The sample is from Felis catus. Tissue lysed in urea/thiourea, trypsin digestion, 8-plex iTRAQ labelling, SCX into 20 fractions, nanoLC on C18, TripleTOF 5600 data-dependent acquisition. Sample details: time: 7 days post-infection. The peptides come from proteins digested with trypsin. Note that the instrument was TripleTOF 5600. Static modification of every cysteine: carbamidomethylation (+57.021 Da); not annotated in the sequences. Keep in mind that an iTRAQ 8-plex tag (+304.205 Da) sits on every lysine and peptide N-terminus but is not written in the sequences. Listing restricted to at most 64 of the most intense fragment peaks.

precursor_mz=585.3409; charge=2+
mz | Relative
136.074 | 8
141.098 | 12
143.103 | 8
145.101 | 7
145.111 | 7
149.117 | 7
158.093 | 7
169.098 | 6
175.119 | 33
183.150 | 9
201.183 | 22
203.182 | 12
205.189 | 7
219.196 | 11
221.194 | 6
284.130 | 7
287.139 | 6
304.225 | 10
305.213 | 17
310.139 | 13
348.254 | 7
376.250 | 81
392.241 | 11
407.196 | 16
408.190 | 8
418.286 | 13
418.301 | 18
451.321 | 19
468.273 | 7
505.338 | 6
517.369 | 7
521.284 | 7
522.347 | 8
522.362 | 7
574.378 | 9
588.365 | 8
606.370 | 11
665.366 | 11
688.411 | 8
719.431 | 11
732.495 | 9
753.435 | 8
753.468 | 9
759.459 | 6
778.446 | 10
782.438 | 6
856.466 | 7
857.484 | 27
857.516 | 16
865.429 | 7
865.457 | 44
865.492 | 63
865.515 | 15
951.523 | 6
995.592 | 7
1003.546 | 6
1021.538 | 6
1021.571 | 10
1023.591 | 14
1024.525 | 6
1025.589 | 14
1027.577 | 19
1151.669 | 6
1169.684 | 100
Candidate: SLTFLER - good, 90%
Mods: only the fixed ones
Calculated monoisotopic mass: 1168.6759 Da
Error: -7.4 ppm
Backbone bonds with an ion: 5 of 6
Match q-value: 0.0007
Organism: Felis catus
Neutral mass: 1168.667 Da
Residues the ladder does not order: L5-E6
Peak assignments: 175.119 is y1, 665.366 is y5, 778.446 is y6, 392.241 is b1, 505.338 is b2, 606.370 is b3, 753.435 is b4, 158.093 is y1-NH3, 287.139 is y2-NH3, 588.365 is b3-H2O, 1169.684 is precursor, 305.213 is cleaved tag